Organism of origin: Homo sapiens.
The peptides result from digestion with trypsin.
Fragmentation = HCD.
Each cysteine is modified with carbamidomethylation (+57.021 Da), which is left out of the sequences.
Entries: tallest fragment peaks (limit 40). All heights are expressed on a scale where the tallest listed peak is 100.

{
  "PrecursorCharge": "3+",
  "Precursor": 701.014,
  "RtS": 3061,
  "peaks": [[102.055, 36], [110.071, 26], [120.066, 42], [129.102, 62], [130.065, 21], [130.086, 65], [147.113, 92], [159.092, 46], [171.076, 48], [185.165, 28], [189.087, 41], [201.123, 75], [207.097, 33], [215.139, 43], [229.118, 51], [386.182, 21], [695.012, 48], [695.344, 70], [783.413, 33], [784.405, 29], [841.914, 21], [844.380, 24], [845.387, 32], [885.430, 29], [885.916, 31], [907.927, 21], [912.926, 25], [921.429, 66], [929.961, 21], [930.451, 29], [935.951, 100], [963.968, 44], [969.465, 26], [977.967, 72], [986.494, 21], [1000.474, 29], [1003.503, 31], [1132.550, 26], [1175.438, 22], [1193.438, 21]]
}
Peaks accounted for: y1 +K = 147.113; y8 = 1003.503; y9 +E = 1132.550; y14²⁺ = 929.961; y15²⁺ +L = 986.494; b6 = 783.413; b13²⁺ = 885.916; b14²⁺ +A = 921.429; b15²⁺ +L = 977.967; y1-H2O = 129.102; y1-NH3 = 130.086; b14-NH3²⁺ = 912.926; b15-NH3²⁺ = 969.465; a1 = 102.055; a2 = 215.139; precursor-H2O³⁺ = 695.012; precursor-NH3³⁺ = 695.344; Imm-W = 159.092
Best candidate: ELQRQQWEEEEREALK [almost certain]
Elemental formula: C89H141N27O32
Calculated monoisotopic mass: 2100.0236 Da
Share of listed intensity explained: 51%
Observed mass: 2100.020 Da